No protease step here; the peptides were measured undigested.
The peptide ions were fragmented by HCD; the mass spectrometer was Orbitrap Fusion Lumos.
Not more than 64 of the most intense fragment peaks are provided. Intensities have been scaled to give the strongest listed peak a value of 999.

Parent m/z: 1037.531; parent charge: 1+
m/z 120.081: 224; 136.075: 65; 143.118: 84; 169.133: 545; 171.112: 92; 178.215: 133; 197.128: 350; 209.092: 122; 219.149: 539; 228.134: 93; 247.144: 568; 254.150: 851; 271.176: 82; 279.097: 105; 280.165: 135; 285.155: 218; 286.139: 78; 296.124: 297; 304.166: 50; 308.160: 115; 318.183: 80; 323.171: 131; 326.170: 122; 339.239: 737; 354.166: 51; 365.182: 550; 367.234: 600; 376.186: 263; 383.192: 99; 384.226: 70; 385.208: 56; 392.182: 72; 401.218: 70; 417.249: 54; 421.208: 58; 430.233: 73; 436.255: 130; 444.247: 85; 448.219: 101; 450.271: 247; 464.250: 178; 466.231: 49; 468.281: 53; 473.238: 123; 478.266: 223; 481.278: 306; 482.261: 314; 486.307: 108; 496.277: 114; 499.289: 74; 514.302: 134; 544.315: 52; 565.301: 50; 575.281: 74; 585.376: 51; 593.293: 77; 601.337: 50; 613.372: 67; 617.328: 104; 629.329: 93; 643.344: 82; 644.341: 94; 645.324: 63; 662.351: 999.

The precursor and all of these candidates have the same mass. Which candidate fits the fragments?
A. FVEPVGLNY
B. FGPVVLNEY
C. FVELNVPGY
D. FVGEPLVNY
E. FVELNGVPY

Option: A; peptide: FVEPVGLNY.

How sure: 99%
Peak labels: 120.081 Imm-F | 136.075 Imm-Y | 219.149 a2+ | 247.144 b2+ | 254.150 internal PVG | 285.155 internal GLN | 296.124 y2+ | 308.160 internal VEP-H2O | 326.170 internal VEP | 367.234 internal PVGL | 376.186 b3+ | 383.192 internal EPVG | 384.226 internal VGLN | 448.219 y4-H2O+ | 466.231 y4+ | 473.238 b4+ | 481.278 internal PVGLN | 565.301 y5+ | 601.337 a6+ | 629.329 b6+ | 645.324 y6-NH3+ | 662.351 y6+